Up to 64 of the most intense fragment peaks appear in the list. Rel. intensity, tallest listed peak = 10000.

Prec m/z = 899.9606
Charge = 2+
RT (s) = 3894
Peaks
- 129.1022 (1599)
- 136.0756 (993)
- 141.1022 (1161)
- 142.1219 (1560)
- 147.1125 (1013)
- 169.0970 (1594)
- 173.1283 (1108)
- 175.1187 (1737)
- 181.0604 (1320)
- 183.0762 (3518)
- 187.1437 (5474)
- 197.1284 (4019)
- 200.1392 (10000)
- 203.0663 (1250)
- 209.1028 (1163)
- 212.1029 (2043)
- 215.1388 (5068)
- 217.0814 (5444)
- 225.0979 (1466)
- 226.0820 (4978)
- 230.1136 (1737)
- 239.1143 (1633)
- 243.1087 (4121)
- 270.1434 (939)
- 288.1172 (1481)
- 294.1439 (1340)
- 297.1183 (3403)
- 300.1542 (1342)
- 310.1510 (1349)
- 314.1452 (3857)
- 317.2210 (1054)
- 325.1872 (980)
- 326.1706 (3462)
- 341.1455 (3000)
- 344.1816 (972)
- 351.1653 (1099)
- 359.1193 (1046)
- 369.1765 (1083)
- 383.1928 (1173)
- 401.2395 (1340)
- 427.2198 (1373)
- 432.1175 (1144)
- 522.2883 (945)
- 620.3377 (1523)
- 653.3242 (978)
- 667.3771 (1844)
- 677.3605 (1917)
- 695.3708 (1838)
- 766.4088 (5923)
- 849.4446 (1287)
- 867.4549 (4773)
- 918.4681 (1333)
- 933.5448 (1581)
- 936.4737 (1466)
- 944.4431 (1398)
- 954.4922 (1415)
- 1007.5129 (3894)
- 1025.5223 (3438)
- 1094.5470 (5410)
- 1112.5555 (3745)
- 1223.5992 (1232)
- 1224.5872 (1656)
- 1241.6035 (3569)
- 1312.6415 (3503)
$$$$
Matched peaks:
b2	215.1388
b3	344.1816
b6	695.3708
b7	766.4088
b8	867.4549
b9	954.4922
b10	1025.5223
b11	1112.5555
b12	1241.6035
b13	1312.6415
y12-17	1224.5872
b2-18	197.1284
b3-18	326.1706
b6-18	677.3605
b8-18	849.4446
b9-18	936.4737
b10-18	1007.5129
b11-18	1094.5470
b12-18	1223.5992
a2	187.1437
a6	667.3771
int HA	209.1028
int SE	217.0814
int TH	239.1143
int QN	243.1087
int ASE	288.1172
int THA	310.1510
int AQN	314.1452
Ranked matches:
- LTELTHATSASEAQNIL (98%)
Monoisotopic mass: 1797.9109 Da
Cleavages seen: 10 of 16
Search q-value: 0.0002
From protein: Protein GVP36 (GVP36, P40531)
Precursor neutral mass: 1797.907 Da

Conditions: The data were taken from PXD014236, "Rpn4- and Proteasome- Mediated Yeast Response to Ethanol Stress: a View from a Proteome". The sample analysed here came from Saccharomyces cerevisiae. Cells lysed by sonication in ProteaseMAX, reduced, alkylated, trypsin digested, desalted on Oasis HLB. Nano LC C18 (120 min gradient) on Q Exactive HF, DDA top 15. Recorded for this sample: medium: YPD. Enzymatic digestion was performed using trypsin. Instrument for these spectra: Q Exactive HF.